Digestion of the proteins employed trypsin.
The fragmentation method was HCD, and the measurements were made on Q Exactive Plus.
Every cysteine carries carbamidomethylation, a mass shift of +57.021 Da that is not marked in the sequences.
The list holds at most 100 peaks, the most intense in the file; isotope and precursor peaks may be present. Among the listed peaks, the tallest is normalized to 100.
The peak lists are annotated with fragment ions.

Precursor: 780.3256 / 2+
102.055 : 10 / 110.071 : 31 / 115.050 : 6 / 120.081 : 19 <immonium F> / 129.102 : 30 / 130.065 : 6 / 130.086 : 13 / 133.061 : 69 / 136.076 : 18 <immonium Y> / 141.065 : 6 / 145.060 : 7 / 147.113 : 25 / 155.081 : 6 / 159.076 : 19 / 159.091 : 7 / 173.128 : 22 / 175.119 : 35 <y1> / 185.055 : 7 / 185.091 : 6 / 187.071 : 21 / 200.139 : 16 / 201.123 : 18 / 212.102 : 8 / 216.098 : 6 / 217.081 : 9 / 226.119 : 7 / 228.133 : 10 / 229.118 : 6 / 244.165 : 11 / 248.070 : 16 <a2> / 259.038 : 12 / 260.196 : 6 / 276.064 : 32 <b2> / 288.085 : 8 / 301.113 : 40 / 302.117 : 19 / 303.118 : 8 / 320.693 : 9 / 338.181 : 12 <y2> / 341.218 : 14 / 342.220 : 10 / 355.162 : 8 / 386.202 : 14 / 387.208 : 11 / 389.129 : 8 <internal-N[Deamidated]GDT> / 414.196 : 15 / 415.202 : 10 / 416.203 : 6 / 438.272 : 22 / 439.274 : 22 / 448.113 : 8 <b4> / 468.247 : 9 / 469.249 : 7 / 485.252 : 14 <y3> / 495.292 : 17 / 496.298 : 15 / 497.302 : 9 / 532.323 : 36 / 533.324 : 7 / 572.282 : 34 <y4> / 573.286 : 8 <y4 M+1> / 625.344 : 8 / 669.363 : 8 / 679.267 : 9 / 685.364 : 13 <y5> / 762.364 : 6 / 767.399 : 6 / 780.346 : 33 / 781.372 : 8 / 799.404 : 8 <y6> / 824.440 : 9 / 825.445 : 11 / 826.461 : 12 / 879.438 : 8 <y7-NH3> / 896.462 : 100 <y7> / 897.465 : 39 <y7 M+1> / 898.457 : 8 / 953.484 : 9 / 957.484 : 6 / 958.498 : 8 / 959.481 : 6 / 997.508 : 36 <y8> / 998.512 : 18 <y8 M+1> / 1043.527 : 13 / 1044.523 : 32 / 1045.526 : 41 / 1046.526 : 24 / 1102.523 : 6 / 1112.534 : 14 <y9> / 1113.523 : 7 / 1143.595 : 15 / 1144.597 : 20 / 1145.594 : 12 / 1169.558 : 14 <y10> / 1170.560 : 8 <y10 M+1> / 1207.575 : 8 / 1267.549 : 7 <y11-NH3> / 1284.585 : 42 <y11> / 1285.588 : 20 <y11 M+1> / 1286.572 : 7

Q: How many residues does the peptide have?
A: Number of residues: 13.

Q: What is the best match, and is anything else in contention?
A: DCN[Deamidated]GDTPNLSFYR
Match probability: 0.99
Could also be: none in contention